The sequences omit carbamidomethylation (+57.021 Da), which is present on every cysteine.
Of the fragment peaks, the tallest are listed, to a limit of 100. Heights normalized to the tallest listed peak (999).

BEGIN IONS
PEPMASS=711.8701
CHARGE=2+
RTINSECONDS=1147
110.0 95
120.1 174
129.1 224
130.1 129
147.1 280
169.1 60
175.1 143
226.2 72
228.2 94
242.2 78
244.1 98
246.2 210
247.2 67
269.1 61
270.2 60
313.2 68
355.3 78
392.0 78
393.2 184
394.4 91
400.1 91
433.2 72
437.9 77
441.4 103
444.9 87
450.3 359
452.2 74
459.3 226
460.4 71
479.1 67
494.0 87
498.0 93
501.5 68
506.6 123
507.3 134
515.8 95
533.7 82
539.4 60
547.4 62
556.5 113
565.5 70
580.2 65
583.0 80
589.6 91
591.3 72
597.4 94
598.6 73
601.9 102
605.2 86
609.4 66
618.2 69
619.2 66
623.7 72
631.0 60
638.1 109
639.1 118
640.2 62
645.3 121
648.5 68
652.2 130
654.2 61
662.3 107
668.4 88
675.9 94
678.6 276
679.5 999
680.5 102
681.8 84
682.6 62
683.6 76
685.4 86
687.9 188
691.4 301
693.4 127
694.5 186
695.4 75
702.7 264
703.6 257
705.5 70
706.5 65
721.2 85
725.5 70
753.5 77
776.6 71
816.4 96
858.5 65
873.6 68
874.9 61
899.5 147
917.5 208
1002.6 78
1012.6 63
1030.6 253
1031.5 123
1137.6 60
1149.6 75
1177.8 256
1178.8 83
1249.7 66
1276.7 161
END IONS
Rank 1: ERNSSQNTLFVK
ID confidence: high
PTMs: none | Elemental formula: C60H99N19O21 | Monoisotopic mass: 1421.7263 Da | Precursor error: -0.5 ppm | Cleavages seen: 7 of 11 | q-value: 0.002 | Order not shown by the fragments: E1-R2, S4-N7
Peak annotations:
y1: 147.1
y2: 246.2
y3: 393.2
y10: 1137.6
b3: 400.1
b7: 816.4
b8: 917.5
b9: 1030.6
b10: 1177.8
b11: 1276.7
y1-H2O: 129.1
y2-H2O: 228.2
b2-NH3: 269.1
b6-NH3: 685.4
b8-H2O: 899.5
b8-H2O++: 450.3
b9-H2O: 1012.6
a9: 1002.6
a10: 1149.6
a4 or b8++: 459.3
imm F: 120.1
b9 M+1: 1031.5
b10 M+1: 1178.8

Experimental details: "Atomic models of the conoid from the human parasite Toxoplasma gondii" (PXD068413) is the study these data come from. Origin (species): Toxoplasma gondii. The proteins underwent trypsin digestion. These spectra were measured on Orbitrap Eclipse. Low-resolution MS/MS; allow 0.5 m/z on fragment masses.